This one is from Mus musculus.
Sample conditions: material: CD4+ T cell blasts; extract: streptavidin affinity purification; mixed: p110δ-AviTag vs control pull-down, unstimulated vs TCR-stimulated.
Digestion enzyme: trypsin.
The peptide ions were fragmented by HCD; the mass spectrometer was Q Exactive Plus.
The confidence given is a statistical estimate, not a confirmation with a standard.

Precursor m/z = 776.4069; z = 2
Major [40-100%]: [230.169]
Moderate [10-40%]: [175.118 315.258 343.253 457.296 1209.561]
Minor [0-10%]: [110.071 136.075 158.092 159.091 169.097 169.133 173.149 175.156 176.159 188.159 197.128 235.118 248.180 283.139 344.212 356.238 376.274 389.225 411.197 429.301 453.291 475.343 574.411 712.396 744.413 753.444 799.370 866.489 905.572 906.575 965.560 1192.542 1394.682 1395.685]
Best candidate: [TMT6plex]-LPANQYTWSSR
Match confidence: strong, 90%
Formula: C67[13C]4H107N18[15N]O20
Monoisotopic mass: 1550.8044 Da
Precursor mass error: -3.3 ppm
Explained intensity: 64%
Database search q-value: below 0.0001
Protein match: Tripeptidyl-peptidase 2 (Tpp2, Q64514)
Protein's organism: Mus musculus
Ion assignments: 136.075 imm. Y, 158.092 y1-NH3, 159.091 imm. W, 175.118 y1, 230.169 tag ion, 283.139 internal PAN, 315.258 a1, 343.253 b1, 411.197 internal PANQ, 753.444 b5, 799.370 y6, 1192.542 y10-NH3, 1209.561 y10